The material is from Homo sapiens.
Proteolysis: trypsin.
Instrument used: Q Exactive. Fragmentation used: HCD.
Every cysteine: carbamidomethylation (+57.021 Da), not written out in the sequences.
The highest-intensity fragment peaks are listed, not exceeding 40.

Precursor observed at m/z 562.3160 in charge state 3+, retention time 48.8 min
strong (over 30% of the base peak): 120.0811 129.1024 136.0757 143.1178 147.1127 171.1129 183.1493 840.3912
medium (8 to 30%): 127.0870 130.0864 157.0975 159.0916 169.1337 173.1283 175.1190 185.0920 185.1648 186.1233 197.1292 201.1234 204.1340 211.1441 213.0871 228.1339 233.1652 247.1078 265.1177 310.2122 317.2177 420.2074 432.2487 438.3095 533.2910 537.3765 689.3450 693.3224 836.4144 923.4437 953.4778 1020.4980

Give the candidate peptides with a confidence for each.
KVPIVQPSFGAEDLGK
Confidence: high

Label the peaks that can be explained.
147.1127  y1
204.1340  y2
317.2177  y3
432.2487  y4
689.3450  y7
836.4144  y8
923.4437  y9
1020.4980  y10
438.3095  b4
537.3765  b5
129.1024  y1-18
130.0864  y1-17
186.1233  y2-18
211.1441  b2-17
310.2122  internal VPI
120.0811  immonium F
Probable co-eluting peptide: AVIFCLSADK, charge 2, m/z 562.30; its peaks: b2 171.1129, y4 420.2074, y5 533.2910, y6 693.3224, y7 840.3912, y8 953.4778